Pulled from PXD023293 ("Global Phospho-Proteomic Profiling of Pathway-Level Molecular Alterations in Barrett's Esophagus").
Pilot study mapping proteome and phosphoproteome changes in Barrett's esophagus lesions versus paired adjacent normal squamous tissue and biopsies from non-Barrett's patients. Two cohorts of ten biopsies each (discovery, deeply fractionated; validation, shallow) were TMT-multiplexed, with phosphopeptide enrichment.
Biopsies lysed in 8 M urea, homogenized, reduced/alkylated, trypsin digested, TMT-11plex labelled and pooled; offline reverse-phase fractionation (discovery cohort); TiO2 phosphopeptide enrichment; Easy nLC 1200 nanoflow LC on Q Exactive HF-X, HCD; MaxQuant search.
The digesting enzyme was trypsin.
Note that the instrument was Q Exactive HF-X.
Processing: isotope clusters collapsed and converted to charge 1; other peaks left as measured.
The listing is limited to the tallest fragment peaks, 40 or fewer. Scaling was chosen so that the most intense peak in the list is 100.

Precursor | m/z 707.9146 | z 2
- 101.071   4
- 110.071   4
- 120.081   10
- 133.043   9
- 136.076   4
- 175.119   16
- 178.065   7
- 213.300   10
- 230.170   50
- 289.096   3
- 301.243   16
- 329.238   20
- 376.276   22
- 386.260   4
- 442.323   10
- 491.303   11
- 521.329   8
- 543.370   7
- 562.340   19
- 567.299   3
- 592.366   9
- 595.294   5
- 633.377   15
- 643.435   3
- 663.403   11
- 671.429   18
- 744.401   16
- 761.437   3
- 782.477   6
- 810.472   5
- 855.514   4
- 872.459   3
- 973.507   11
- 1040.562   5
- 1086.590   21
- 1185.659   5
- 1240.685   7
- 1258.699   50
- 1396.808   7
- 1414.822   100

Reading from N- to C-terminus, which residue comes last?
R, arginine.

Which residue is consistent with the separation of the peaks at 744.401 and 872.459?
The gap comes to 128.058. The residue that fits is glutamine (Q), residue mass 128.059.

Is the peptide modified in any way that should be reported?
Affirmative: a TMT 6/10/11-plex tag on the N-terminus.

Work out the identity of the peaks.
175.119 = y1 +R, 744.401 = y7, 872.459 = y8 +Q, 973.507 = y9 +T, 1086.590 = y10 +L, 329.238 = b1 +[TMT6plex]-V, 442.323 = b2 +L, 543.370 = b3 +T, 671.429 = b4 +Q, 855.514 = b6 +PS, 301.243 = a1, 643.435 = a4, 1414.822 = p, 101.071 = imm Q, 230.170 = whole tag

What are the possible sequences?
[TMT6plex]-VLTQPSQSAVR
Chance of being right: 0.99
Competing matches: none found

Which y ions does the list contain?
y1, y7, y8, y9 and y10.